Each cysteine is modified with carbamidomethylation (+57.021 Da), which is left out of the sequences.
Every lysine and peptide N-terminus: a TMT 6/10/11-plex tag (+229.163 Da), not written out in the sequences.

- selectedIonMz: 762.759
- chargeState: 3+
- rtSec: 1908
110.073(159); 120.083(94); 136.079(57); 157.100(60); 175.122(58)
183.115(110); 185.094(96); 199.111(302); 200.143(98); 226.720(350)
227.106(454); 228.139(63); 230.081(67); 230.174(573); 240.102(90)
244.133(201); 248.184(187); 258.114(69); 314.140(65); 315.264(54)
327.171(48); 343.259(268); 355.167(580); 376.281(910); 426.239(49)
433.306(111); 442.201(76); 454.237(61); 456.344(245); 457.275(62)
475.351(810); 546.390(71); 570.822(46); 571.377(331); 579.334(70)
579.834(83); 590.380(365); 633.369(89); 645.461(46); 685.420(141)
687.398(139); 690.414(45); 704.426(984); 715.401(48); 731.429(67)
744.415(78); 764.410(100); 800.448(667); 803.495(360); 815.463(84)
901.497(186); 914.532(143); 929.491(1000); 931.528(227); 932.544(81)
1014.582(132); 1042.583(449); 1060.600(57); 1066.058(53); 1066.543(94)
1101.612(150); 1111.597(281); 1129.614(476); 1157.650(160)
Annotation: 376.281 = y1 +K | 475.351 = y2 +V | 590.380 = y3 +D | 704.426 = y4 +N | 803.495 = y5 +V | 1060.600 = y7 +EQ | 1157.650 = y8 +P | 579.334 = y8^2+ | 343.259 = b1 +L | 456.344 = b2 +L | 571.377 = b3 +D | 685.420 = b4 +N | 800.448 = b5 +D | 929.491 = b6 +E | 1042.583 = b7 +L | 1129.614 = b8 +S | 687.398 = y4-NH3 | 914.532 = y6-NH3 | 457.275 = y6-H2O^2+ | 570.822 = y8-NH3^2+ | 1111.597 = b8-H2O | 315.264 = a1 | 901.497 = a6 | 1014.582 = a7 | 1101.612 = a8 | 157.100 = internal SP-CO | 185.094 = internal SP | 199.111 = internal PE-CO | 200.143 = internal QV-CO | 227.106 = internal PE | 228.139 = internal QV | 230.081 = internal DN | 240.102 = internal EQ-H2O | 258.114 = internal EQ | 314.140 = internal SPE | 355.167 = internal PEQ | 442.201 = internal SPEQ | 454.237 = internal PEQV | 230.174 = tag ion | 579.834 = y8^2+ isotope
Candidate: LLDNDELSPEQVNDVK, almost certain
Calculated monoisotopic mass: 2285.2157 Da | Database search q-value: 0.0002 | Measured neutral mass: 2285.255 Da | Order not shown by the fragments: E10-Q11

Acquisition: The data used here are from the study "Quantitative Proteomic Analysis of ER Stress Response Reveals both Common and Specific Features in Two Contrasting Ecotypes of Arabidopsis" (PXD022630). Source species: Arabidopsis thaliana. Sample conditions: material: whole seedlings. Digested with trypsin. Data were collected with HCD fragmentation on Q Exactive.